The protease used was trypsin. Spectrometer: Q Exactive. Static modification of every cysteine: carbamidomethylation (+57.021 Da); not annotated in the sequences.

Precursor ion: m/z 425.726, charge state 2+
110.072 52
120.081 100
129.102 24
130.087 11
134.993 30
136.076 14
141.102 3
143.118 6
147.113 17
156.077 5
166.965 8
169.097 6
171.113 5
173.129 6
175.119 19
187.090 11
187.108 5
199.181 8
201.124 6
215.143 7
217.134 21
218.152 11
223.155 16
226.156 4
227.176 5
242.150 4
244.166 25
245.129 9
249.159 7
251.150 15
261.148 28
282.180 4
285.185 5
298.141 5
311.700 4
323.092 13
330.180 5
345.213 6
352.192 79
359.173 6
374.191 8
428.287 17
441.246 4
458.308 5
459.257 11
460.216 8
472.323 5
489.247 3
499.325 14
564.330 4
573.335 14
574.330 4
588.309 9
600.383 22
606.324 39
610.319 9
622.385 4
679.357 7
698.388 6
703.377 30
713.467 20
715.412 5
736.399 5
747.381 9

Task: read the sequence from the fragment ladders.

The 2+ precursor at m/z 425.726 corresponds to a neutral mass of 849.437 Da.

y series from the C-terminal end, starting value H2O + H+ (19.018):
y1 147.113: +128.095 = K
y2 244.166: +97.053 = P
y3 345.213: +101.047 = T
y4 459.257: +114.044 = N
y5 606.324: +147.067 = F
y6 703.377: +97.053 = P
End of the y ladder to MH+: 147.07 = F

The matching peptide is FPFNTPK; 849.438 Da is its calculated mass.

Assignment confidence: 99%
Ion assignments: {"immonium F": 120.081, "y1-H2O+": 129.102, "y1-NH3+": 130.087, "y1+": 147.113, "a2+": 217.134, "y2-H2O+": 226.156, "y2+": 244.166, "b2+": 245.129, "y3+": 345.213, "y6++": 352.192, "PFN internal": 359.173, "b3-H2O+": 374.191, "y4-H2O+": 441.246, "y4+": 459.257, "PFNT internal": 460.216, "y5-H2O+": 588.309, "y5+": 606.324, "y6+": 703.377}